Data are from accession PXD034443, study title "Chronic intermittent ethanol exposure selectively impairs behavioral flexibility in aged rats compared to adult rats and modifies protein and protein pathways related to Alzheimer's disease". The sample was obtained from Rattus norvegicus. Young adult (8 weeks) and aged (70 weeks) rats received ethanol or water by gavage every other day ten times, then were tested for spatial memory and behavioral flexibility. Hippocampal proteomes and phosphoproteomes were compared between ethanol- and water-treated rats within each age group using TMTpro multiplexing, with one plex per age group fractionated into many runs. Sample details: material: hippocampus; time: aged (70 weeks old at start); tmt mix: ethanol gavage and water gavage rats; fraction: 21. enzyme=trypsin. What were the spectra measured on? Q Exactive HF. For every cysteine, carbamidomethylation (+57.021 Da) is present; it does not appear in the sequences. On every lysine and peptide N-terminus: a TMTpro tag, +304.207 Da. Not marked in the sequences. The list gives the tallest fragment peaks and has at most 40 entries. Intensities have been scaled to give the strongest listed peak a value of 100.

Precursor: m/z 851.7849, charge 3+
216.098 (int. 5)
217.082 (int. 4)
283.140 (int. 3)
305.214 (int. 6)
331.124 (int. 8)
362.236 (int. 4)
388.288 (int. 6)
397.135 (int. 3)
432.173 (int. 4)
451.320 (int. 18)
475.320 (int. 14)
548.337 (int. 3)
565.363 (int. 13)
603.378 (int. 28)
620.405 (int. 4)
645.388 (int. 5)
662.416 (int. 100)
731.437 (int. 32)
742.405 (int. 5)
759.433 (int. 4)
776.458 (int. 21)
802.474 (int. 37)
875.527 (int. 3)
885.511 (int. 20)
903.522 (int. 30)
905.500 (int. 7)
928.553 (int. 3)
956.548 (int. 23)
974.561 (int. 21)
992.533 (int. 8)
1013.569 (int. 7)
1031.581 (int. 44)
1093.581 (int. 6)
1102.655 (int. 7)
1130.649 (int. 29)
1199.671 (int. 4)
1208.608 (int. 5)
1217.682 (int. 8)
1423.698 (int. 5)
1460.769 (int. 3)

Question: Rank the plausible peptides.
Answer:
- GIQQATAGVSQDTSENPNK - very high

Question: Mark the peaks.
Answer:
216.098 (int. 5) int(SQ)
217.082 (int. 4) int(DT)
283.140 (int. 3) ?
305.214 (int. 6) whole tag
331.124 (int. 8) int(SQD)
362.236 (int. 4) b1
388.288 (int. 6) ?
397.135 (int. 3) ?
432.173 (int. 4) int(SQDT)
451.320 (int. 18) y1
475.320 (int. 14) b2
548.337 (int. 3) y2-NH3
565.363 (int. 13) y2
603.378 (int. 28) b3
620.405 (int. 4) ?
645.388 (int. 5) y3-NH3
662.416 (int. 100) y3
731.437 (int. 32) b4
742.405 (int. 5) ?
759.433 (int. 4) y4-NH3
776.458 (int. 21) y4
802.474 (int. 37) b5
875.527 (int. 3) a6
885.511 (int. 20) b6-H2O
903.522 (int. 30) b6
905.500 (int. 7) y5
928.553 (int. 3) ?
956.548 (int. 23) b7-H2O
974.561 (int. 21) b7
992.533 (int. 8) y6
1013.569 (int. 7) b8-H2O
1031.581 (int. 44) b8
1093.581 (int. 6) y7
1102.655 (int. 7) a9
1130.649 (int. 29) b9
1199.671 (int. 4) b10-H2O
1208.608 (int. 5) y8
1217.682 (int. 8) b10
1423.698 (int. 5) y10
1460.769 (int. 3) b12

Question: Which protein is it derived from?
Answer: Glucocorticoid receptor (Nr3c1, P06536), residues 518 to 536.